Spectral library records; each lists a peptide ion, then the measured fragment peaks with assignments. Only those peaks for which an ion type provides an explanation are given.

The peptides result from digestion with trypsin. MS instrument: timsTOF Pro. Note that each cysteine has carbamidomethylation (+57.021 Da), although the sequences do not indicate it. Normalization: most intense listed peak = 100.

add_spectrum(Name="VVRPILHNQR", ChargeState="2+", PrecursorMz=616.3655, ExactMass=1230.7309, mzs=[355.239, 400.186, 417.218, 465.274, 508.792, 548.349, 554.271, 607.860, 667.352, 678.456, 815.526, 860.459, 877.488, 1016.563, 1057.598], intensities=[30, 22, 11, 22, 12, 9, 11, 52, 31, 12, 11, 14, 100, 15, 13], ion=["b3", "y3-NH3", "y3", "b8++", "y8-NH3++", "b5-NH3", "y4", "parent-NH3++", "y5", "b6", "b7", "y7-NH3", "y7", "y8-NH3", "b9"])
P(correct): 99%